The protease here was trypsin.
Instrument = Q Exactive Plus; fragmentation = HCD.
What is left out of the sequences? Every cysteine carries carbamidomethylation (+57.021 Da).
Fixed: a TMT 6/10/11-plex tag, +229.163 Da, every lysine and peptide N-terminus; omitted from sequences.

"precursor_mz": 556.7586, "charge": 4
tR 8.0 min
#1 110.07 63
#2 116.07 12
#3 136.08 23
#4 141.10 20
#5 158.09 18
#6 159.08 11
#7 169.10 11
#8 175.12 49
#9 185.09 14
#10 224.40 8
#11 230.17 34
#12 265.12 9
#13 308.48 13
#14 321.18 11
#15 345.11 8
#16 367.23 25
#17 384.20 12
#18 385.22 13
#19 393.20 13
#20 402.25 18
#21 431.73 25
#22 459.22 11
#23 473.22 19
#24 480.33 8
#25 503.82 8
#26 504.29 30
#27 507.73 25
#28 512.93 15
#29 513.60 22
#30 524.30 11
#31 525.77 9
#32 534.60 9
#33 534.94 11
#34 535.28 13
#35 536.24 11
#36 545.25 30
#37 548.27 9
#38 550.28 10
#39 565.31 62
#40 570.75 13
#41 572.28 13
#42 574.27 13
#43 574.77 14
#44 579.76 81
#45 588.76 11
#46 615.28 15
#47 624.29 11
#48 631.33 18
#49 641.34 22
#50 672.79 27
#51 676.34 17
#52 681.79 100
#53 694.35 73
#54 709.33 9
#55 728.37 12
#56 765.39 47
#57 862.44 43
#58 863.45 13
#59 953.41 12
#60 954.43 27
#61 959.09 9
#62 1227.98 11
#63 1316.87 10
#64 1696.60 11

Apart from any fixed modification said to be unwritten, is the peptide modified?
No, there is none to report.

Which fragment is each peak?
175.12 [y1]; 402.25 [y3]; 565.31 [y4]; 694.35 [y5]; 765.39 [y6]; 862.44 [y7]; 431.73 [y7²⁺]; 367.23 [b1]; 504.29 [b2]; 641.34 [b3]; 321.18 [b3²⁺]; 728.37 [b4]; 393.20 [b5²⁺]; 473.22 [b6²⁺]; 545.25 [b8²⁺]; 588.76 [b9²⁺]; 624.29 [b10²⁺]; 681.79 [b11²⁺]; 158.09 [y1-NH3]; 385.22 [y3-NH3]; 548.27 [y4-NH3]; 676.34 [y5-H2O]; 384.20 [b5-H2O²⁺]; 507.73 [b7-H2O²⁺]; 536.24 [b8-H2O²⁺]; 579.76 [b9-H2O²⁺]; 615.28 [b10-H2O²⁺]; 672.79 [b11-H2O²⁺]; 141.10 [internal-PA-CO]; 159.08 [internal-SA]; 169.10 [internal-PA]; 110.07 [immonium H]; 136.08 [immonium Y]; 230.17 [whole tag]

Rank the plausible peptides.
HHHSGCSGSADPAEYNLR 0.99

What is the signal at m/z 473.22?
m/z 473.22, ion b6²⁺, the first 6 residues (HHHSGC), charge 2+.

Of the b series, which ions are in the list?
b1, b2, b3, b4, b5, b6, b8, b9, b10 and b11.

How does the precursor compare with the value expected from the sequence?
The theoretical m/z is 556.7592, which gives an error of -1.1 ppm.